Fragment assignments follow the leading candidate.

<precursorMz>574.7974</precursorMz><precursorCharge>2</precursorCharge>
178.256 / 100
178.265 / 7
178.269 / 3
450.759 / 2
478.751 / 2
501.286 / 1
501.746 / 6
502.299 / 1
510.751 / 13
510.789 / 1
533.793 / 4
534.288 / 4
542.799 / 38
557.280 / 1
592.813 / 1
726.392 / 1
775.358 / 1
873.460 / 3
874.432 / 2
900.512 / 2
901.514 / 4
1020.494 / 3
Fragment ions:
y4: 502.30
y6 +SH: 726.39
y7 +F: 873.46
y8 +M[Oxidation]: 1020.49
y8^2+: 510.75
b6: 775.36
b7 +V: 874.43
b8^2+ +Q: 501.75
y8-CH4SO^2+: 478.75
prec-CH4SO^2+: 542.80
Suggested sequence: KM[Oxidation]FSHQVQK
Confidence: 0.90
Other contenders: n/a
Mods: oxidation on M2 | Molecular formula: C50H81N15O14S | Monoisotopic mass: 1147.5808 Da | Backbone bonds with an ion: 7 of 8 | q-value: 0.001 | Protein match: TRPM8 channel-associated factor 1 (TCAF1, Q9Y4C2) | Residues: 871-879 | Taxon: Homo sapiens | Precursor neutral mass: 1147.580 Da | Stretches of unproven order: S4-H5

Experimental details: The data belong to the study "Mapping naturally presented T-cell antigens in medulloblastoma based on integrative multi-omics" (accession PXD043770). Sample origin: Homo sapiens. Experimental condition: material: brain tumor tissue; clinical group: medulloblastoma; extract: HLA class I immunoprecipitation (W6/32). Digestion protocol: none (no protease). The fragmentation method was CID, and the measurements were made on Orbitrap Fusion Lumos.